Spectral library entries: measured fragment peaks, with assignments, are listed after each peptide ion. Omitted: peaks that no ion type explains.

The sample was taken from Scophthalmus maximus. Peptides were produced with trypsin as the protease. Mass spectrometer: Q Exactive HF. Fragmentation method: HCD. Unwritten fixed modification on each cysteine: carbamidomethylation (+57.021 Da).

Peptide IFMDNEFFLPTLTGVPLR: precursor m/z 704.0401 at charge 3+
120.0806|1.000 F immonium
159.0768|0.093 internal TG
171.1129|0.140 internal PT-CO
175.1195|0.194 y_1
181.0978|0.100 internal PT-H2O
197.1292|0.107 internal VP
199.1084|0.176 internal PT
211.1450|0.087 internal LP
215.1387|0.109 internal TL
233.1649|0.160 a_2
261.1609|0.100 b_2
313.1923|0.079 y_6-NH3(2+)
385.2547|0.237 y_3
477.2989|0.321 y_9(2+)
541.3484|0.360 y_5
642.3896|0.600 y_6
755.4796|0.239 y_7
839.5107|0.118 y_8-NH3
856.5219|0.217 y_8
880.3496|0.107 b_7-NH3
897.3920|0.143 b_7
935.5656|0.234 y_9-H2O
953.5818|0.853 y_9
1027.4401|0.114 b_8-NH3
1044.4658|0.159 b_8
1157.5562|0.098 b_9
Conf.: 99%

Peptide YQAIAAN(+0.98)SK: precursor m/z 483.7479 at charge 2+
129.1022|0.321 y_1-H2O
130.0865|0.088 y_1-NH3
136.0757|1.000 Y immonium
147.1126|0.184 y_1
157.1338|0.100 internal AI-CO
185.1286|0.092 internal AI
234.1460|0.188 y_2
275.1029|0.058 b_2-NH3
292.1283|0.161 b_2
349.1712|0.079 y_3
393.2126|0.069 y_8-H2O(2+)
420.2110|0.052 y_4
474.2272|0.113 y_5-NH3
474.7382|0.059 precursor-H2O(2+)
491.2486|0.112 y_5
604.3354|0.086 y_6
675.3678|0.289 y_7
786.4039|0.083 y_8-NH3
803.4115|0.044 y_8
Conf.: 99%

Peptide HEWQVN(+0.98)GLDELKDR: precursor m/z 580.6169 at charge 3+
110.0712|1.000 H immonium
159.0916|0.160 W immonium
175.1189|0.383 y_1
215.1389|0.267 internal EL-CO
239.1136|0.243 a_2
242.1863|0.111 internal LK
243.1340|0.108 internal EL
249.0977|0.122 b_2-H2O
267.1089|0.635 b_2
290.1464|0.160 y_2
291.1257|0.169 b_4(2+)
315.1442|0.164 internal WQ
321.6830|0.194 y_5-H2O(2+)
388.2008|0.296 y_6(2+)
401.1656|0.098 internal N(+0.98)GLD
418.2413|0.284 y_3
444.7412|0.121 y_7(2+)
453.1881|0.167 b_3
473.2529|0.370 y_8(2+)
530.7683|0.469 y_9(2+)
531.3276|0.196 y_4
574.6134|0.293 precursor-H2O(3+)
635.8237|0.165 y_11-NH3(2+)
660.3658|0.357 y_5
680.3141|0.381 b_5
737.3674|0.231 y_12(2+)
775.3929|0.835 y_6
795.3419|0.153 b_6
801.8932|0.146 y_13(2+)
852.3625|0.394 b_7
888.4722|0.146 y_7
945.4993|0.289 y_8
1060.5295|0.785 y_9
1080.4757|0.112 b_9
1159.5930|0.240 y_10
Conf.: 99%

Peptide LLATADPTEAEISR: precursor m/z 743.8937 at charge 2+
145.0972|0.045 internal AT-CO
173.0919|0.112 internal AT
175.1188|0.043 y_1
185.1293|0.030 internal LA
199.1803|0.394 a_2
227.1754|0.418 b_2
262.1519|0.037 y_2
268.1655|0.044 internal LAT-H2O
286.1772|0.026 internal LAT
288.1190|0.045 internal TAD
298.2126|0.151 b_3
357.2135|0.031 internal LATA
359.1559|0.106 internal ATAD
375.2373|0.036 y_3
381.2510|0.058 b_4-H2O
399.2590|0.054 b_4
451.7332|0.101 y_8(2+)
452.2906|0.032 b_5-H2O
504.2772|0.031 y_4
509.2465|0.033 y_9(2+)
567.3129|0.036 b_6-H2O
575.3148|0.069 y_5
585.3289|0.043 b_6
621.7970|0.062 y_12-H2O(2+)
630.8018|0.026 y_12(2+)
678.3498|0.026 y_13-H2O(2+)
704.3585|0.041 y_6
884.4401|0.035 y_8-H2O
902.4577|1.000 y_8
1017.4845|0.417 y_9
1088.5221|0.286 y_10
1189.5714|0.259 y_11
1260.6064|0.375 y_12
Conf.: 99%

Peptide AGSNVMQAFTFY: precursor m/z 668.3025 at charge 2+
120.0807|1.000 F immonium
136.0756|0.488 Y immonium
182.0809|0.422 y_1
302.1509|0.061 internal AFT-H2O
320.1595|0.043 internal AFT
329.1494|0.244 y_2
330.1454|0.074 b_4
331.1432|0.048 internal MQA
401.2138|0.068 a_5
412.1873|0.073 b_5-NH3
429.2090|0.119 b_5
560.2533|0.071 b_6
577.2767|0.041 y_4
688.3130|0.062 b_7
742.3246|0.049 b_8-NH3
759.3450|0.077 b_8
989.4431|0.101 b_10-H2O
Conf.: 99%